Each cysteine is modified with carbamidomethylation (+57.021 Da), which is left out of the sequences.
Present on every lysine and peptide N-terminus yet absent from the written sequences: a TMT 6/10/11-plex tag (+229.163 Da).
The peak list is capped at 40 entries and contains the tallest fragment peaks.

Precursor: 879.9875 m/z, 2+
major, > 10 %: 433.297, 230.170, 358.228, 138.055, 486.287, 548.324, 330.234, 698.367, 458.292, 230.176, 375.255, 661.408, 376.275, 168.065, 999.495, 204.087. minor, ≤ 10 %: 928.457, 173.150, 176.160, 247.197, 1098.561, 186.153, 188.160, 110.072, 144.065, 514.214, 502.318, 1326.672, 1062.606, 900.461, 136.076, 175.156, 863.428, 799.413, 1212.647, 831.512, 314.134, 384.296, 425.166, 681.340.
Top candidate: QQPDTEAVLN[+0.9840]GK, probability 99%
Chemical formula: C70[13C]8H129N17[15N]2O26; Error: +2.2 ppm; Protein's organism: Homo sapiens; Observed mass: 1757.960 Da; Order not fixed by the main ion series: P3-D4
Annotated peaks:
- whole tag, 230.17
- internal-PDT, 314.13
- a1, 330.23
- b1, 358.23
- y1, 376.28
- y2, 433.30
- a2, 458.29
- b2, 486.29
- internal-PDTEA, 514.21
- y3, 548.32
- y4, 661.41
- b4-NH3, 681.34
- b4, 698.37
- b5, 799.41
- y6, 831.51
- a6, 900.46
- b6, 928.46
- b7, 999.50
- b8, 1098.56
- b10, 1326.67

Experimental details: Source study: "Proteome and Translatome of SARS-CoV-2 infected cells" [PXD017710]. The sample was obtained from Homo sapiens. Sample details: run type: fraction series; material: cells; fraction: 2. The proteins had been digested by trypsin. Instrument and fragmentation method: Q Exactive HF, HCD.